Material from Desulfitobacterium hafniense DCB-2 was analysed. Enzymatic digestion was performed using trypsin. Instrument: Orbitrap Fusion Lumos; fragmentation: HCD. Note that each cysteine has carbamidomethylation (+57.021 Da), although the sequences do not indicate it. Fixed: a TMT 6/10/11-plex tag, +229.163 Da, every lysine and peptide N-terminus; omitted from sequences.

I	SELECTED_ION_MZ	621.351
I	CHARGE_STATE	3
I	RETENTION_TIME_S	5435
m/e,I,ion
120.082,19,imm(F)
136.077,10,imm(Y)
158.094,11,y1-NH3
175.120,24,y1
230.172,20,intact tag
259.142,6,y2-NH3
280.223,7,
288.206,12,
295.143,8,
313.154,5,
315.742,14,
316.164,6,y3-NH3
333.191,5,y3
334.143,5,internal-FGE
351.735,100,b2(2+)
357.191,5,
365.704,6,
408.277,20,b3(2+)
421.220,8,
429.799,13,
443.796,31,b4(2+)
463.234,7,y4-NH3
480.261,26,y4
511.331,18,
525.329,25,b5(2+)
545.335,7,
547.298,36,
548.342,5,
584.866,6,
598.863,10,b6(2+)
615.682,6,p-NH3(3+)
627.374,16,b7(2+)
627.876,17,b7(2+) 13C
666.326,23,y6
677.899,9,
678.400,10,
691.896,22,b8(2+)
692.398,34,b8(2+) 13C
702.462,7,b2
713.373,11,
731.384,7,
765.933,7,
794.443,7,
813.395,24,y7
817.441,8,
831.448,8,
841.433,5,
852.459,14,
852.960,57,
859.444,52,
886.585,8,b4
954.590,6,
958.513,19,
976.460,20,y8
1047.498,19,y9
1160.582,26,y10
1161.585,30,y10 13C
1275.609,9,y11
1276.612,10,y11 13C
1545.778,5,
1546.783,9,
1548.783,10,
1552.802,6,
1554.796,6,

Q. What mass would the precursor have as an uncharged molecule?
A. Mass (neutral) 1861.031 Da, computed as (m/z − 1.00728) × 3.

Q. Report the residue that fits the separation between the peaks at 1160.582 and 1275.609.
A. Gap: 115.027 | Match: aspartate (D) | Residue mass: 115.027

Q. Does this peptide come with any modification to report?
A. No, nothing to report.

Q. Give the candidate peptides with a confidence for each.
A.
- KDLAYFGEFGTR [0.99]

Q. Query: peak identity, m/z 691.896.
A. m/z 691.896, ion b8(2+), the first 8 residues (KDLAYFGE), charge 2+.

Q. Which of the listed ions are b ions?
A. b2, b3, b4, b5, b6, b7 and b8.

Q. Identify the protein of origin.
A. Redox-sensing transcriptional repressor Rex (rex, B8FVF9), residues 50 to 61.

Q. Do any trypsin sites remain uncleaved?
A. 1: after K1.